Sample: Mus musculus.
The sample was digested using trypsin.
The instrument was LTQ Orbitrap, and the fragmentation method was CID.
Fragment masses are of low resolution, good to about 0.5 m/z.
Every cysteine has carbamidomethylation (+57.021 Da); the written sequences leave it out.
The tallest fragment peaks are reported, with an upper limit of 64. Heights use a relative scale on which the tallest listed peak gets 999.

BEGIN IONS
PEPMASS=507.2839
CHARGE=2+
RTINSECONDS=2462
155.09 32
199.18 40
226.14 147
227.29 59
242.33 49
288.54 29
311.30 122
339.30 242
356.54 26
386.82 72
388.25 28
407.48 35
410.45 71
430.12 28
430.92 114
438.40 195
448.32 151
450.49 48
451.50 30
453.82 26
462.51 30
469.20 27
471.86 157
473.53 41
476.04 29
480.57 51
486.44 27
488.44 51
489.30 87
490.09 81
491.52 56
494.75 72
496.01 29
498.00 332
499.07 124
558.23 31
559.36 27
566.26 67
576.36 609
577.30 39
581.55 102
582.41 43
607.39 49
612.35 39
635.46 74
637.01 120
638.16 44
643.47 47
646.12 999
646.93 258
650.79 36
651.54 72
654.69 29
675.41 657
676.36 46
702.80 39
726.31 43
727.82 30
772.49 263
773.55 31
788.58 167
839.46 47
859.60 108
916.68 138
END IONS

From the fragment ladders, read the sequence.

The precursor at m/z 507.2839 with charge 2+ has a neutral mass of 1012.553 Da.

y series from the C-terminal end, starting value H2O + H+ (19.018):
y ion 448.32: +429.30 = a stretch of undetermined residues
y ion 576.36: +128.04 = K/Q
y ion 675.41: +99.05 = V
y ion 788.58: +113.17 = L/I
y ion 859.60: +71.02 = A
y ion 916.68: +57.08 = G
From the end of the y ladder to the whole peptide (MH+): 96.88 = P

b fragments, read from the N-terminus, starting with one proton (1.007):
b2 155.09: +154.08 = a gap (could be G + P, in either order)
b3 226.14: +71.05 = A
b4 339.30: +113.16 = L/I
b5 438.40: +99.10 = V
b ion 839.46: +401.06 = a stretch of undetermined residues
Subtract the last b ion from the whole peptide (MH+, less water): 156.09 = R

The complement of y 448.32 lies 273.21 from b 839.46: a gap (could be C(+57.02) + L/I, or S + W, in either order)

Result: PGALV(K/Q)[273.21]R, incomplete where a mass is shown. Mass does not tell L from I, so L stands for either.

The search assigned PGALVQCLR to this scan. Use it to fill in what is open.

- C[Carbamidomethyl]L: calculated 273.115, observed 273.21
Peptide mass: 1012.549 Da (calculated).

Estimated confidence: 99%
Peak annotations: 155.09 [b2], 226.14 [b3], 311.30 [a4], 339.30 [b4], 438.40 [b5], 448.32 [y3], 498.00 [parent-H2O++], 576.36 [y4], 577.30 [y4 isotope], 675.41 [y5], 676.36 [y5 isotope], 788.58 [y6], 839.46 [b8], 859.60 [y7], 916.68 [y8]